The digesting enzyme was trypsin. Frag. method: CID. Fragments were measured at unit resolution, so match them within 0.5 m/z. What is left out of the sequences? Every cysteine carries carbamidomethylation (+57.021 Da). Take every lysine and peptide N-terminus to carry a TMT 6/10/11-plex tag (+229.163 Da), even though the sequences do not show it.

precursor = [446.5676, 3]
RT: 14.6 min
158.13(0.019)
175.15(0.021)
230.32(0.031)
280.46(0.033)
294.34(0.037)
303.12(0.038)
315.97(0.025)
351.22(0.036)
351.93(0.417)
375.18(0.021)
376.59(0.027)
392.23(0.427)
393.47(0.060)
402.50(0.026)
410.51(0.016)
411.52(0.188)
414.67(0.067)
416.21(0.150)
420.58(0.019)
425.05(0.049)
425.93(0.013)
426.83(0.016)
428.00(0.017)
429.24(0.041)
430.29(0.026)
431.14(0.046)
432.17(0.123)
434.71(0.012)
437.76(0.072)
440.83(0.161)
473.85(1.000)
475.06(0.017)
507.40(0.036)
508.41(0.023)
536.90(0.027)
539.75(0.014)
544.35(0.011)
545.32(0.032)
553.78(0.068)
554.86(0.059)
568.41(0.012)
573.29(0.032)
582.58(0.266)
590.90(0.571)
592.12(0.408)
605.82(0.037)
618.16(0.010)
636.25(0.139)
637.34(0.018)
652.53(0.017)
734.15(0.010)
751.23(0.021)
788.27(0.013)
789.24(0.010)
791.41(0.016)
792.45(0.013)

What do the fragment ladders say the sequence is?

Converting the precursor at m/z 446.5676 (3+) to neutral mass gives 1336.681 Da.

Take water plus a proton (19.018) as the start and read the y series from the C-terminus:
y1 175.15: +156.13 = R
y3 392.23: +217.08 = a gap, perhaps C(+57.02) + G
y4 507.40: +115.17 = D
y5 636.25: +128.85 = E
y6 751.23: +114.98 = D
Subtract the last y ion from the whole peptide (MH+): 586.46 = K(+229.16) with the terminal +229.16

What the steps support is KDED[gap 217.08]R; they leave the rest open.

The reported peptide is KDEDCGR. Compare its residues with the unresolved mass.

217.08 Da is C[+57.0215]G, whose residues add up to 217.052.
Whole peptide: calculated 1336.681 Da, measured 1336.681.

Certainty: 99%
Fragment assignments: 175.15 -> y1 | 294.34 -> b1²⁺ | 351.93 -> b2²⁺ | 375.18 -> y3-NH3 | 392.23 -> y3 | 416.21 -> b3²⁺ | 440.83 -> prec-H2O³⁺ | 473.85 -> b4²⁺ | 507.40 -> y4 | 553.78 -> b5²⁺ | 582.58 -> b6²⁺ | 636.25 -> y5 | 637.34 -> y5 M+1 | 751.23 -> y6